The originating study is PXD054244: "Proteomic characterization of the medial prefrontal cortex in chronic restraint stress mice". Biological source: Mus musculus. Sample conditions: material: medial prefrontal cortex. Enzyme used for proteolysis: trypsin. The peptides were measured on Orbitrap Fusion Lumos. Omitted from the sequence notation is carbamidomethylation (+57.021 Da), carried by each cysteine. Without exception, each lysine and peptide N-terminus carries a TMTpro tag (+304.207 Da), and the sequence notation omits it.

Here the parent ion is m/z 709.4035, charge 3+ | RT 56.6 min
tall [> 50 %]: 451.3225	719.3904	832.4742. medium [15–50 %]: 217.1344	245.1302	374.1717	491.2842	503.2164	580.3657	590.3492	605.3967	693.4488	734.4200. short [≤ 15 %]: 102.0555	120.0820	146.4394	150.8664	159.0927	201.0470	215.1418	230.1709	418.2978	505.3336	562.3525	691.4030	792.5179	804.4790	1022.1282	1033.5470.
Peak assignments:
- y1, 451.32
- y2, 580.37
- y3, 693.45
- y4, 792.52
- b2, 491.28
- b3, 590.35
- b4, 719.39
- b5, 832.47
- a3, 562.35
- a5, 804.48
- internal PF-CO, 217.13
- internal PF, 245.13
- internal PFE, 374.17
- internal PFEE, 503.22
- imm E, 102.06
- imm F, 120.08
Shortlist:
* ADVEIPFEEVLEK [near certain]
Modified residues: only the fixed ones
Mass error: +3.9 ppm
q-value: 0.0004
Measured neutral mass: 2125.189 Da